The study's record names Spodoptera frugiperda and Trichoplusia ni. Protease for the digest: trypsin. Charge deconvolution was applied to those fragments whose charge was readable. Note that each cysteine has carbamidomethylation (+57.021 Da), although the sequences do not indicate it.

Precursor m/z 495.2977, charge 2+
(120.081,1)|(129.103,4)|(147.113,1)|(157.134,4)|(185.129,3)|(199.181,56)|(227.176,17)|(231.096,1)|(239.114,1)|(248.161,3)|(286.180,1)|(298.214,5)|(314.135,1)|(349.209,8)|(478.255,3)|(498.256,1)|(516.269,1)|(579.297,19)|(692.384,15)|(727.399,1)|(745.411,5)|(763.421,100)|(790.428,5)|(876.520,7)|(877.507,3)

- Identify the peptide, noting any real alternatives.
  LIAITETTK
Match probability: 0.99

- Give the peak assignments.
  129.103	y(1)-H2O
147.113	y(1)
157.134	int(IA-CO)
185.129	int(IA)
199.181	a(2)
227.176	b(2)
231.096	int(TE)
248.161	y(2)
286.180	int(AIT)
298.214	b(3)
349.209	y(3)
478.255	y(4)
579.297	y(5)
692.384	y(6)
745.411	y(7)-H2O
763.421	y(7)

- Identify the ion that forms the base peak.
  The peak at m/z 763.421 belongs to y(7), i.e. the last 7 residues (AITETTK), charge 1+.